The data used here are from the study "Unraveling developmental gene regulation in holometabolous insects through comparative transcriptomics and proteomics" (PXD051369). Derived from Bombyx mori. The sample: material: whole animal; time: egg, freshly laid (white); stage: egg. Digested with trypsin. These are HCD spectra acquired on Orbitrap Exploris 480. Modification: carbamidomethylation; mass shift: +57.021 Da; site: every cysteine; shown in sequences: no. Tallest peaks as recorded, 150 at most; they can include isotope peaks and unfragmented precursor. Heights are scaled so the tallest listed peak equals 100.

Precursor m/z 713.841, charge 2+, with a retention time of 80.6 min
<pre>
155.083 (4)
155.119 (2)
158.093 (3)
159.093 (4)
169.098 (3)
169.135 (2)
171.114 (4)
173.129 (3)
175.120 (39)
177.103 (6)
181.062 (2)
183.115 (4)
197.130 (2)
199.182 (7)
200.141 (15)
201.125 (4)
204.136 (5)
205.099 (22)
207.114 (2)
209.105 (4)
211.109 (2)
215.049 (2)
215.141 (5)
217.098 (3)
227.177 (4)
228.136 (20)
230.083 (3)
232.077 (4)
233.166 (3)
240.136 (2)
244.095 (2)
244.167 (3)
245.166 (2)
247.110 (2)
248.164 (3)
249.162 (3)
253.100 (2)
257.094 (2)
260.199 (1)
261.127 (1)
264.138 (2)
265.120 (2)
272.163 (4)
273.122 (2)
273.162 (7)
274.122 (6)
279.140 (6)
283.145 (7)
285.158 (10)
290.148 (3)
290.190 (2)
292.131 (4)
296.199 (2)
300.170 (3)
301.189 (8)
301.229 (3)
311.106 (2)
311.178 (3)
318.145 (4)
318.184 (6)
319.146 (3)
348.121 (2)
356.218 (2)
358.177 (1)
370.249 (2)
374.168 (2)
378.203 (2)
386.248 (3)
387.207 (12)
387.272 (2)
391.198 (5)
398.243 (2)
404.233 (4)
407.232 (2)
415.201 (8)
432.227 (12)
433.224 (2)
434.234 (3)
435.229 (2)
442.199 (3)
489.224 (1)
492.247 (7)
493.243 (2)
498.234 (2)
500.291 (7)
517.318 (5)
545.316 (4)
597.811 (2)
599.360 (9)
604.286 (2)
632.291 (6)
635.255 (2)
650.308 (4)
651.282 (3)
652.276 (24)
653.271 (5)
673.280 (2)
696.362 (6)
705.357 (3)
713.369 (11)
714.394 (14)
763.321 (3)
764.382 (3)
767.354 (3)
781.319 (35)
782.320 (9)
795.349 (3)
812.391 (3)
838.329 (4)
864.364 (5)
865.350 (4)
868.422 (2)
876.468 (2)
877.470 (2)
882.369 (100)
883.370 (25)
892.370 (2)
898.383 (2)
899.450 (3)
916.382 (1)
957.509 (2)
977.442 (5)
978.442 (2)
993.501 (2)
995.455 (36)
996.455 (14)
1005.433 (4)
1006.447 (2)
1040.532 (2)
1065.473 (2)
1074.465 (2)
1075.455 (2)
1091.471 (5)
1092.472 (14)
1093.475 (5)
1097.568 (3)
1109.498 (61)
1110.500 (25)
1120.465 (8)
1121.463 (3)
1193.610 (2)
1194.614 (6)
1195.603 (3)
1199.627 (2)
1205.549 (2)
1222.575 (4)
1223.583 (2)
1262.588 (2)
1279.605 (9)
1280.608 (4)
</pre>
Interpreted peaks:
- y1 +R, 175.120
- y2 +D, 290.148
- y3 +T, 391.198
- y4 +T, 492.247
- y5 +C, 652.276
- y6 +E, 781.319
- y7 +T, 882.369
- y8 +L, 995.455
- y8++, 498.234
- y9 +N, 1109.498
- y10 +I, 1222.575
- y11 +G, 1279.605
- b2 +FG, 205.099
- b3 +I, 318.184
- b4 +N, 432.227
- b5 +L, 545.316
- y1-NH3, 158.093
- y2-NH3, 273.122
- y3-NH3, 374.168
- y5-NH3, 635.255
- y7-H2O, 864.364
- y7-NH3, 865.350
- y8-H2O, 977.442
- y8-H2O++, 489.224
- y9-NH3, 1092.472
- y10-NH3, 1205.549
- y11-NH3, 1262.588
- b3-H2O, 300.170
- b4-NH3, 415.201
- a2, 177.103
- a3, 290.190
- a4, 404.233
- a5, 517.318
- internal GI, 171.114
- internal LT-H2O, 197.130
- internal IN-CO, 200.141
- internal LT, 215.141
- internal IN, 228.136
- internal GIN, 285.158
- internal GINL, 398.243
- y6 iso1, 782.320
- y7 iso1, 883.370
- y8-H2O iso1, 978.442
- y8 iso1, 996.455
- y9-NH3 iso1, 1093.475
- y9 iso1, 1110.500
- y10 iso1, 1223.583
- y11 iso1, 1280.608
Ranked matches:
* FGINLTECTTDR: confident
Molecular formula: C59H95N17O22S
Calculated mass: 1425.6558 Da
Intensity explained: 63%
Cleavages seen: 11 of 11
Protein: N-acetyltransferase domain-containing protein (101737875, A0A8R2HT13)
Species: Bombyx mori
Observed mass: 1425.667 Da